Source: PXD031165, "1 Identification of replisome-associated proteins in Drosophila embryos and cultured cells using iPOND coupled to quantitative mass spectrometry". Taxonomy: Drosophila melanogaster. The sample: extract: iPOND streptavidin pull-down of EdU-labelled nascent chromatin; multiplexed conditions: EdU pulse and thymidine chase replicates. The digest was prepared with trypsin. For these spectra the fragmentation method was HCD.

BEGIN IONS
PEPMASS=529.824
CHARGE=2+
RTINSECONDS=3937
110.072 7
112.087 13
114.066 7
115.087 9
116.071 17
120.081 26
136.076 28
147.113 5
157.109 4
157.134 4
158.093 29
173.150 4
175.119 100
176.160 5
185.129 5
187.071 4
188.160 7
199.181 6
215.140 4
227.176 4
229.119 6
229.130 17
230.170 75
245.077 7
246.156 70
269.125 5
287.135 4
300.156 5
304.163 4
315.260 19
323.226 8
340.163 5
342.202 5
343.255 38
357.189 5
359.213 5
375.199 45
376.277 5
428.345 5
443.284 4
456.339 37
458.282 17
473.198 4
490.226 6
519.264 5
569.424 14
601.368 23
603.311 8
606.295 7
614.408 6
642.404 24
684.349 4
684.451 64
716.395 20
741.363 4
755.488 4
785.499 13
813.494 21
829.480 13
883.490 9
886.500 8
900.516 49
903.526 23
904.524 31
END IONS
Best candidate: (+229.16)-LLIDEAR
ID confidence: medium, 70%
Lower-ranked matches: (+229.16)-LLLDEAR, very low, 30%
Leucine and isoleucine cannot be told apart here.
What each peak is for the leading candidate:
112.09: immonium R-NH3
157.11: y1-H2O+
158.09: y1-NH3+
175.12: y1+
199.18: int. LI-CO
227.18: int. LI
229.12: int. ID
229.13: y2-NH3+
230.17: cleaved tag
245.08: int. DE
246.16: y2+
315.26: a1+
342.20: int. LID
343.26: b1+
357.19: y3-H2O+
375.20: y3+
428.35: a2+
456.34: b2+
473.20: y4-NH3+
490.23: y4+
569.42: b3+
603.31: y5+
684.45: b4+
716.40: y6+
785.50: a5+
813.49: b5+